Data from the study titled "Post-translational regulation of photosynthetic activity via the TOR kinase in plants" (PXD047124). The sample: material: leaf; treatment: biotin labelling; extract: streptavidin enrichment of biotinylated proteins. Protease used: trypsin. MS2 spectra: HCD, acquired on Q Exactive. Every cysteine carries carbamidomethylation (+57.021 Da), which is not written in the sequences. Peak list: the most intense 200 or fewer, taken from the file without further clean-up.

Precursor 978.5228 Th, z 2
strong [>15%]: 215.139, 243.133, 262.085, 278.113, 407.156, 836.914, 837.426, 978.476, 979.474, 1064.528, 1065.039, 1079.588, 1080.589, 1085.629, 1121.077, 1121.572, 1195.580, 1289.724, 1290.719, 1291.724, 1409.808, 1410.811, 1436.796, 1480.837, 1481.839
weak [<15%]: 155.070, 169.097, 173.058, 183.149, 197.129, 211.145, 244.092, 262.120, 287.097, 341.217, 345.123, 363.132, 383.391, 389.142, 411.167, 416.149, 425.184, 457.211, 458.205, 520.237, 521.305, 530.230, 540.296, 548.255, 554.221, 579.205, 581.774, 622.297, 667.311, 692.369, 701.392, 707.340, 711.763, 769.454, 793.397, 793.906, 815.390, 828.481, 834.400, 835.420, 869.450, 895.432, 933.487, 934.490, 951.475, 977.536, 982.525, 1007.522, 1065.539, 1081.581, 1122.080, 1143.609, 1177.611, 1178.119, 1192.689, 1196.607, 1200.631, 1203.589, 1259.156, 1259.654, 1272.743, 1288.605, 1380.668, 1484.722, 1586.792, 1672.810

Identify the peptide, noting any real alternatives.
{"IEYNFPLPLSNFFQVK": "fairly confident"}

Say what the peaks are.
215.14,a2
243.13,b2
389.14,internal EYN-H2O
407.16,internal EYN
425.18,internal YNF
520.24,b4
521.31,y4
540.30,y9 2+
554.22,internal EYNF
667.31,b5
869.45,y7
982.53,y8
1079.59,y9
1080.59,y9 M+1
1192.69,y10
1289.72,y11
1290.72,y11 M+1
1291.72,y11 M+2
1436.80,y12

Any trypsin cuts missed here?
No site was missed.